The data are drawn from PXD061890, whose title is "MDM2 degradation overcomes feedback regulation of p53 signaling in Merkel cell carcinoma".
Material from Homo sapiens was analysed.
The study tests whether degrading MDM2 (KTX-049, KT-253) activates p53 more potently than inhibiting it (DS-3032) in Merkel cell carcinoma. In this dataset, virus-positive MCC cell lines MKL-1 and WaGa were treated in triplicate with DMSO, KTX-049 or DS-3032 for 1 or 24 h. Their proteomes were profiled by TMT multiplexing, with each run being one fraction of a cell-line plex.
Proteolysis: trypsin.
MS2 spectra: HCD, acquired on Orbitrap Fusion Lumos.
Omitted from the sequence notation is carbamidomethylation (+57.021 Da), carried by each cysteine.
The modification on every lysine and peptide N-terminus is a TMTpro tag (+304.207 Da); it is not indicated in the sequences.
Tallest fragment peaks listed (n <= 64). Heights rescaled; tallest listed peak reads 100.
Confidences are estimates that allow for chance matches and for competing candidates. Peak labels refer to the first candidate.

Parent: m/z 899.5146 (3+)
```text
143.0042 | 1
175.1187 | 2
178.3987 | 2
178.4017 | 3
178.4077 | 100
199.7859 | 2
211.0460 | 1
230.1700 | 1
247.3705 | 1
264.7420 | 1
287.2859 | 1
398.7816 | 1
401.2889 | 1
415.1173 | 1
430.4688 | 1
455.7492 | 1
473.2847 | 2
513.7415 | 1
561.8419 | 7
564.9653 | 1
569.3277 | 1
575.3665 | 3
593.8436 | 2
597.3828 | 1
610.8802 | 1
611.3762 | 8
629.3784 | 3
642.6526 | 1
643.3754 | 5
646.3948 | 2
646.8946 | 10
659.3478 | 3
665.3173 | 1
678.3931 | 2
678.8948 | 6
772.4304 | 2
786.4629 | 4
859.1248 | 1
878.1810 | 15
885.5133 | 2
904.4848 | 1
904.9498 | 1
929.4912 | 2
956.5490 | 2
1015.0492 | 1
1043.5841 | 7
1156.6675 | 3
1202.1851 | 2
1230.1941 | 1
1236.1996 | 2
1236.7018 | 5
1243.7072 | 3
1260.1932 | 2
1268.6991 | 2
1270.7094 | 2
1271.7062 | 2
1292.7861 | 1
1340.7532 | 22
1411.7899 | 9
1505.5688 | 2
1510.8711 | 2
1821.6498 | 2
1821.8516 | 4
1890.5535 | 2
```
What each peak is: y1 at 175.12, y5 at 473.28, internal PSLSAL at 569.33, b5++ at 593.84, b6++ at 643.38, y7 at 659.35, b7++ at 678.89, y8 at 772.43, p-CH4SO+++ at 878.18, y9 at 885.51, y10 at 956.55, y11 at 1043.58, y12 at 1156.67, y13 at 1243.71, b7-CH4SO at 1292.79, y14 at 1340.75, y15 at 1411.79, y16 at 1510.87
Possible sequences:
* SKM[+15.9949]SQVAPSLSALIGEAVGAR: very high, 99%
Error: +1.2 ppm | Explained intensity: 31% | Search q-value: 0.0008 | From protein: Nucleolar protein 56 (NOP56, O00567) | Position in protein: 287-307 | Precursor neutral mass: 2695.522 Da | Order taken from the database: S1-Q5, G15-E16, A17-A20